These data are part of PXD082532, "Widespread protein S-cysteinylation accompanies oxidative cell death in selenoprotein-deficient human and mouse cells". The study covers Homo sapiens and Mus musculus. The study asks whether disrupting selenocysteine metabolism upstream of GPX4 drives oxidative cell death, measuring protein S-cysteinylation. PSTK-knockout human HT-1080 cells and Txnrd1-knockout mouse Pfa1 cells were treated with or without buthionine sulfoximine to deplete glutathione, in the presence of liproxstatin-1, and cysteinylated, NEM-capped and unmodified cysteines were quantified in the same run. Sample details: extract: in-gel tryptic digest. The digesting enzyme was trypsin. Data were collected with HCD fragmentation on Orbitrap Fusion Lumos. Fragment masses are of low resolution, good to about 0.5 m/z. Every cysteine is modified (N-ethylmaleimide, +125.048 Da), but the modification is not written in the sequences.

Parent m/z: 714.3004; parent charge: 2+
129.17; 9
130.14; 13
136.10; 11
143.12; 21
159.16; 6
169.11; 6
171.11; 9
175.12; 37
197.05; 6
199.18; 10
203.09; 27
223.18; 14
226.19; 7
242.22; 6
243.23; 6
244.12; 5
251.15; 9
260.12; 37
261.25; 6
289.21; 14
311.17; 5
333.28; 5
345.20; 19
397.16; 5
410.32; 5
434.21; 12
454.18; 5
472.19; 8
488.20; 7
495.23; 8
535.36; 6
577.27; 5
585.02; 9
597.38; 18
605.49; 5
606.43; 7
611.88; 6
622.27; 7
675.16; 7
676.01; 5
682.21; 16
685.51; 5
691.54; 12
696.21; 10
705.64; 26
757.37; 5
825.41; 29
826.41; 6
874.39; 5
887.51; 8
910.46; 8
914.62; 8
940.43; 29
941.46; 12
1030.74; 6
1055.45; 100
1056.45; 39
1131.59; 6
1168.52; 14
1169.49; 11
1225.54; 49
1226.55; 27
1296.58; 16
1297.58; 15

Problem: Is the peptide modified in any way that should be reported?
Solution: Modifications to report: none.

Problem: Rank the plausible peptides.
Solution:
1. MAGIDDCYTSAR 99%

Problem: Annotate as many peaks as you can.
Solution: 1055.45 [y8], 1225.54 [y10], 1056.45 [y8 iso1], 175.12 [y1 or a2], 260.12 [b3], 825.41 [y6], 940.43 [y7], 203.09 [b2], 1226.55 [y10 iso1], 705.64 [prec-H2O++], 345.20 [a4], 597.38 [y5], 1296.58 [y11], 1297.58 [y11 iso1], 1168.52 [y9], 941.46 [y7 iso1], 434.21 [y4], 136.10 [immonium Y], 1169.49 [y9 iso1], 585.02 [y9++], 488.20 [b5], 242.22 [b3-H2O], 826.41 [y6 iso1], 333.28 [y3]